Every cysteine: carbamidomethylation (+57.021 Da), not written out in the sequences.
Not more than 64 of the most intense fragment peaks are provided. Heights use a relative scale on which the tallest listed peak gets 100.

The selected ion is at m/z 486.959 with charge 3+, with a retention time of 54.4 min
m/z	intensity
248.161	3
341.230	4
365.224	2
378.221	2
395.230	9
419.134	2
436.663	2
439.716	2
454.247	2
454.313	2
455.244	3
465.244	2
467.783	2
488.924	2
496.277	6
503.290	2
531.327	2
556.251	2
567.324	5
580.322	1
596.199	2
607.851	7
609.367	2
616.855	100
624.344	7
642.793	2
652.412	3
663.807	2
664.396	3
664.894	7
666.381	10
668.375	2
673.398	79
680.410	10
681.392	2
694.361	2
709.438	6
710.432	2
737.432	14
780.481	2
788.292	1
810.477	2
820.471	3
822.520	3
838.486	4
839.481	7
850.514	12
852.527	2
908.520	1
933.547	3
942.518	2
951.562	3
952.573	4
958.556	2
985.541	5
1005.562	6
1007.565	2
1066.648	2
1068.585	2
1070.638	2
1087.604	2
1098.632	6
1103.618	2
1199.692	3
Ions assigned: none made
Candidate peptides: no reliable match

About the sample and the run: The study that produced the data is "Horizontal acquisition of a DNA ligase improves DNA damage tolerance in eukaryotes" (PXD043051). The sample derives from Adineta vaga. The sample: material: whole animal soluble protein extract. Enzymatic digestion was performed using trypsin. Run on timsTOF Pro.